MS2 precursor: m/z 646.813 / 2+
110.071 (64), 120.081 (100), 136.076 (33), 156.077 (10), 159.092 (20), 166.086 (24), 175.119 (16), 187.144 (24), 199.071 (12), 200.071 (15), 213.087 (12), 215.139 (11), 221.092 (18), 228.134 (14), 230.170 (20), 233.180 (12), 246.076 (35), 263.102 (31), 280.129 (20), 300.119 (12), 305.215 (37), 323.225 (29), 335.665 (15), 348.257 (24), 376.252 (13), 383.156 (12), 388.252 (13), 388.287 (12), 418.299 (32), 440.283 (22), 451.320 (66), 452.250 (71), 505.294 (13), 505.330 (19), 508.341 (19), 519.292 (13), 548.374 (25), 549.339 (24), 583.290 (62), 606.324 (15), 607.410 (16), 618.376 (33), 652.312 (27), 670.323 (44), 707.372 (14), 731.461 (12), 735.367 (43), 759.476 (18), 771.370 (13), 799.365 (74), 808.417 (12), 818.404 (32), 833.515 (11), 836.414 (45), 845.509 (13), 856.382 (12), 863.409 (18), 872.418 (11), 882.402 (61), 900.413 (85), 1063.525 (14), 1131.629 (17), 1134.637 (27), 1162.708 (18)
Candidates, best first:
1) [+304.2071]-M[+15.9949]MSETLNF: 0.95
Elemental formula: C49[13C]7H90N10[15N]2O18S2 | Intensity explained: 45% | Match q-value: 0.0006 | Protein match: Carboxypeptidase E (Cpe, P15087) | Protein positions: 469-476 | Measured neutral mass: 1291.611 Da | Order not fixed by the main ion series: none
Ions assigned:
immonium F: 120.081
b5: 900.413
b4: 799.365
b1: 452.250
b2: 583.290
b5-H2O: 882.402
b5-CH4SO: 836.414
b3: 670.323
b4-CH4SO: 735.367
tag ion: 305.215
y2-NH3: 263.102
b3-H2O: 652.312
y1: 166.086
y2: 280.129
b3-CH4SO: 606.324
b2-CH4SO: 519.292
a4: 771.370
a5: 872.418

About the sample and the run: The material is from Rattus norvegicus. Experimental condition: material: hippocampus; time: aged (70 weeks old at start); tmt mix: ethanol gavage and water gavage rats; fraction: 21. Proteins were digested with trypsin. The instrument used was Q Exactive HF.